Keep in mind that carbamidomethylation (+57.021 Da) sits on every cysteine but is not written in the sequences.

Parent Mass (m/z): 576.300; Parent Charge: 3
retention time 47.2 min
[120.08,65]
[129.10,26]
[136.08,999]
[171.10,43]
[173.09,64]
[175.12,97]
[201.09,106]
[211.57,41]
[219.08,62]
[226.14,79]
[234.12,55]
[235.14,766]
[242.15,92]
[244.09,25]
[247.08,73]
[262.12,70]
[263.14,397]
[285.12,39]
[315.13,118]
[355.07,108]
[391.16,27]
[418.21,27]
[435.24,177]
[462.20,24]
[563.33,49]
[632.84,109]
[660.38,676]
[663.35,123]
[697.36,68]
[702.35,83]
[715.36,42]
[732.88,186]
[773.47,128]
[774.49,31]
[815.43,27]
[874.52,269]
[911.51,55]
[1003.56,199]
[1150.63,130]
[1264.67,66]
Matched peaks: 175.12: y1 +R; 435.24: y3 +PY; 563.33: y4 +K; 660.38: y5 +P; 773.47: y6 +L; 874.52: y7 +T; 1003.56: y8 +E; 1150.63: y9 +F; 1264.67: y10 +N; 632.84: y10++; 697.36: y11++ +E; 732.88: y12++ +A; 263.14: b2 +YV; 418.21: y3-NH3; 235.14: a2; 173.09: int(AE-CO); 201.09: int(AE); 234.12: int(NF-CO); 244.09: int(EN); 262.12: int(NF); 315.13: int(AEN); 391.16: int(ENF); 462.20: int(AENF); 120.08: Imm-F; 136.08: Imm-Y
Leading candidate: YVAENFETLPKPYR 0.99
Elemental formula: C81H119N19O23
Bond coverage: 11 of 13
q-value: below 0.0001
Protein match: Histidine--tRNA ligase (hisS, Q579Q8)
Residues: 95-108
Species: Brucella abortus
Order taken from the database: Y1-V2, P12-Y13

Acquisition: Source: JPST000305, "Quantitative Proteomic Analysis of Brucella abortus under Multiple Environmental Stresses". Material from Brucella abortus was analysed. Sample details: strain: 104-M; material: cells. Digestion protease: trypsin. Mass spectrometer: Q Exactive.